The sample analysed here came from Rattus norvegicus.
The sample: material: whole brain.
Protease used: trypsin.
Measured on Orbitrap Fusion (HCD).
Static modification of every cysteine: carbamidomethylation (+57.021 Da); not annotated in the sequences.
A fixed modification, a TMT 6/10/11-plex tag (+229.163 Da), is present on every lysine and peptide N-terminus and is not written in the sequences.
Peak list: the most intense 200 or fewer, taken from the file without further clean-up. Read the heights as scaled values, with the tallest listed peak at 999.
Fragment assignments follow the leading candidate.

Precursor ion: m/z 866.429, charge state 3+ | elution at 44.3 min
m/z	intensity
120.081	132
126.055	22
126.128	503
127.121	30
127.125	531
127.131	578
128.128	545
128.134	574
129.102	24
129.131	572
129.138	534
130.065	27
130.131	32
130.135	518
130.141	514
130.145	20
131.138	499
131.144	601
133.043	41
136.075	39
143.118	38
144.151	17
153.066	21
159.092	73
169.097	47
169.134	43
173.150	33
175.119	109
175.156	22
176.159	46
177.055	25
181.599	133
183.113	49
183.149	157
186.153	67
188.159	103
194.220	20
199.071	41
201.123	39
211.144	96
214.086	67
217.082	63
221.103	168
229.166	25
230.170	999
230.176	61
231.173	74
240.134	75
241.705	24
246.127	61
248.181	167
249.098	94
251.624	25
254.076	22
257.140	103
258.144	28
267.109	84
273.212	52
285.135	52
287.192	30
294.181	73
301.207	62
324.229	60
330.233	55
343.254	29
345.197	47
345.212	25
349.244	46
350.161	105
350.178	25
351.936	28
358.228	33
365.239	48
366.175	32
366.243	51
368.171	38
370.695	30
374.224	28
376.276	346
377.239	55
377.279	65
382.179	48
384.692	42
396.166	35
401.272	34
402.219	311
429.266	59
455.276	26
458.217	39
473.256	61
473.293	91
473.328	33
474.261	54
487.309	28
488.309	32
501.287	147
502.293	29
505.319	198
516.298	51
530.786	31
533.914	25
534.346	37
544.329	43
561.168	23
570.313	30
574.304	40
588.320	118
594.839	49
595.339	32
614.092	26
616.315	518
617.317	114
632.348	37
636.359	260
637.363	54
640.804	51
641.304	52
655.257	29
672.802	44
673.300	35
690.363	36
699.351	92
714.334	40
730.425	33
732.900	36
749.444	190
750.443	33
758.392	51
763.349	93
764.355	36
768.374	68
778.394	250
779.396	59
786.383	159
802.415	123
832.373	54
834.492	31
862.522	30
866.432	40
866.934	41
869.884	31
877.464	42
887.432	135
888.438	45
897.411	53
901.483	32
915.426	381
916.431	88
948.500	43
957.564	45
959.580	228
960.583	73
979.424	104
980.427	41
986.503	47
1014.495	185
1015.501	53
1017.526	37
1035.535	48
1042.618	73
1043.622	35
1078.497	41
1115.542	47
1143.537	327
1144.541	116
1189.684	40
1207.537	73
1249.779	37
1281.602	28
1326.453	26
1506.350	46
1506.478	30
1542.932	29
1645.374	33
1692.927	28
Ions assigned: y1 376.276 | y2 505.319 | y3 636.359 | y4 749.444 | y5 862.522 | y6 959.580 | b1 287.192 | b2 402.219 | b3 501.287 | b4 616.315 | b5 763.349 | b7 979.424 | b8 1078.497 | b9 1207.537 | b10^2 672.802 | y2-H2O 487.309 | y7-CH4SO 1042.618 | y8-CH4SO 1189.684 | b5-CH4SO 699.351 | b6-CH4SO 786.383 | b6-H2O 832.373 | b7-CH4SO 915.426 | b8-CH4SO 1014.495 | b9-CH4SO 1143.537 | a2 374.224 | a3 473.293 | a4 588.320 | precursor^3 866.432 | int(PIL) 324.229 | int(VEH) 366.175 | imm F 120.081 | whole tag 230.170 | reporter ion 126.128 | reporter ion 127.121 | reporter ion 127.125 | reporter ion 127.131 | reporter ion 128.128 | reporter ion 128.134 | reporter ion 129.131 | reporter ion 129.138 | reporter ion 130.131 | reporter ion 130.135 | reporter ion 130.141 | reporter ion 130.145 | reporter ion 131.138 | reporter ion 131.144 | whole tag M+1 231.173 | y1 M+1 377.279 | b3 M+1 502.293 | b4 M+1 617.317 | y3 M+1 637.363 | b10^2 M+1 673.300 | y4 M+1 750.443 | b5 M+1 764.355 | b7-CH4SO M+1 916.431 | y6 M+1 960.583 | b7 M+1 980.427 | b8-CH4SO M+1 1015.501 | y7-CH4SO M+1 1043.622 | b9-CH4SO M+1 1144.541
ID: GDVDM[Oxidation]SEVEHFM[Oxidation]PILMEK
Certainty: confident
PTMs: oxidation on M5 and oxidation on M12
Theoretical neutral mass: 2596.2629 Da
Backbone bonds with an ion: 15 of 17
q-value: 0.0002